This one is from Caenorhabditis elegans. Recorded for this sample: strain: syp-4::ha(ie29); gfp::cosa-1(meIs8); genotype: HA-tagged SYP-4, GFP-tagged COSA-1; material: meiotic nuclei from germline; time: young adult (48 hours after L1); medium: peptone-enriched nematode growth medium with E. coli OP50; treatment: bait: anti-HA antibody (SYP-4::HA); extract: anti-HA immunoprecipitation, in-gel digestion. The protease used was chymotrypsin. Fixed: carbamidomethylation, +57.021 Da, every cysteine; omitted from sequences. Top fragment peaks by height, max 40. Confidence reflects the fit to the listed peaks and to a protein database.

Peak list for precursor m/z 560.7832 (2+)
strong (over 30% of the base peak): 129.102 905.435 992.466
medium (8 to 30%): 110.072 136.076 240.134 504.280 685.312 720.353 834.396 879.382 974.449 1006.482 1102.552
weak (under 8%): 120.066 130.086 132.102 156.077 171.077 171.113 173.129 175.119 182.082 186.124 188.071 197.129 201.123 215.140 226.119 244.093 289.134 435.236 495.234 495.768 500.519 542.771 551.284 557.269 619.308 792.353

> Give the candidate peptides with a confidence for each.
KSANTDRDTL, 0.99

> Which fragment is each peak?
132.102 y1, 504.280 y4, 619.308 y5, 720.353 y6, 834.396 y7, 905.435 y8, 992.466 y9, 495.234 b9++, 215.140 y2-H2O, 974.449 y9-H2O

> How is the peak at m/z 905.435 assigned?
Peak at m/z 905.435, assigned y8: the last 8 residues (ANTDRDTL), charge 1+.